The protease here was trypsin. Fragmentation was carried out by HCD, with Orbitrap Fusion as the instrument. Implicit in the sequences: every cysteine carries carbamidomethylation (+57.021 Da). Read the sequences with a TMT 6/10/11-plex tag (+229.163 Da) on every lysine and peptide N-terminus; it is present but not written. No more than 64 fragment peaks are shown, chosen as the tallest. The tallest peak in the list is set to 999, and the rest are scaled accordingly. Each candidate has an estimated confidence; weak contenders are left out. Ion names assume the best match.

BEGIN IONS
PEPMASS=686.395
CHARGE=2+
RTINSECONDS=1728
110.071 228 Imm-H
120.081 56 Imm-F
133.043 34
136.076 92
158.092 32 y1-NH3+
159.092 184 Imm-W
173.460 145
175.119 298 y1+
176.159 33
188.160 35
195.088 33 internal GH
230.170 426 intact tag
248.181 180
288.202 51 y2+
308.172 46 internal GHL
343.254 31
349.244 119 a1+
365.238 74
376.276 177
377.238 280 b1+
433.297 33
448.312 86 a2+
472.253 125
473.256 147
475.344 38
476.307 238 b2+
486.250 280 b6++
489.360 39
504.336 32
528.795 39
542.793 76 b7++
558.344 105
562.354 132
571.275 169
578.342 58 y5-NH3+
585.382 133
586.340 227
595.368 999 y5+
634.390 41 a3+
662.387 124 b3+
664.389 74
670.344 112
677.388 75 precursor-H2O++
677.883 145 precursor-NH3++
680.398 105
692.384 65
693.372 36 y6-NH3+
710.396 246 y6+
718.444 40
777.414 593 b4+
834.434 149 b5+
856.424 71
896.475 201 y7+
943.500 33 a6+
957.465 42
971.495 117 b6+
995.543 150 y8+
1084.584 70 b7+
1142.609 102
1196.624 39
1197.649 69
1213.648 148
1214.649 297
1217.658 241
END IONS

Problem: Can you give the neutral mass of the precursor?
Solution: Neutral mass: 1370.775 Da; formula: (m/z − 1.00728) × 2.

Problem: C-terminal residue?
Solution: R, that is, arginine.

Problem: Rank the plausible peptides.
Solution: FVWN(deam)GHLLR (prob. 0.90)

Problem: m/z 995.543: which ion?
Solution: Assignment for m/z 995.543: y8+, i.e. the last 8 residues (VWNGHLLR), charge 1+.

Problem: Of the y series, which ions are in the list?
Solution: y1, y2, y5, y6, y7 and y8.

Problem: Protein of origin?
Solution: Phosphatidylinositol-3-phosphatase SAC1 (SACM1L, Q9NTJ5), residues 166 to 174.